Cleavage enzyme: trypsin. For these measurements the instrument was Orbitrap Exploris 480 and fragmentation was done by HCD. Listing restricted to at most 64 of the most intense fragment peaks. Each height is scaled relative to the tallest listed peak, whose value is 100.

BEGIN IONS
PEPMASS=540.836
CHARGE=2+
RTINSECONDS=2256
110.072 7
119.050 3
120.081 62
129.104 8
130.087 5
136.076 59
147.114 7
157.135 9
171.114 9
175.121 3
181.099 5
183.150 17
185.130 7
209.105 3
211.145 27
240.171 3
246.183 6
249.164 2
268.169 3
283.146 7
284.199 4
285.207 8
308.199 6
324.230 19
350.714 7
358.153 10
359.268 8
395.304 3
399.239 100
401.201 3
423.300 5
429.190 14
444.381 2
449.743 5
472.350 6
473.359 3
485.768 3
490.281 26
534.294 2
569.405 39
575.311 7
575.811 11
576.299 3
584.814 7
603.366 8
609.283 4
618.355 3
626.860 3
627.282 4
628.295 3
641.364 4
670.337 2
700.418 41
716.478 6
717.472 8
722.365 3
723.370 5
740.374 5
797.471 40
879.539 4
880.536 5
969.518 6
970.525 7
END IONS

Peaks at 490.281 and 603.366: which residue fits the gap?
For a gap of 113.085, the match is leucine or isoleucine (L/I), with residue mass 113.084.

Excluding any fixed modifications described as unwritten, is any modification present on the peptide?
Nope.

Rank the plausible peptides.
LGLPPIPAFR
Certainty: 0.99

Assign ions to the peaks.
y1 175.121; y4 490.281; y5 603.366; y6 700.418; y6^2 350.714; y7 797.471; y7^2 399.239; b2 171.114; b3 284.199; LP-28 internal 183.150; LP internal 211.145; GLP internal 268.169; LPP internal 308.199; imm. F 120.081
Likely interfering peptide: GYHAPTIYFPLIVK (3+), giving y1 147.114; y2 246.183; b3 358.153; y3 359.268; b4 429.190; y4 472.350; y5 569.405; y6 716.478; b7 740.374; y7 879.539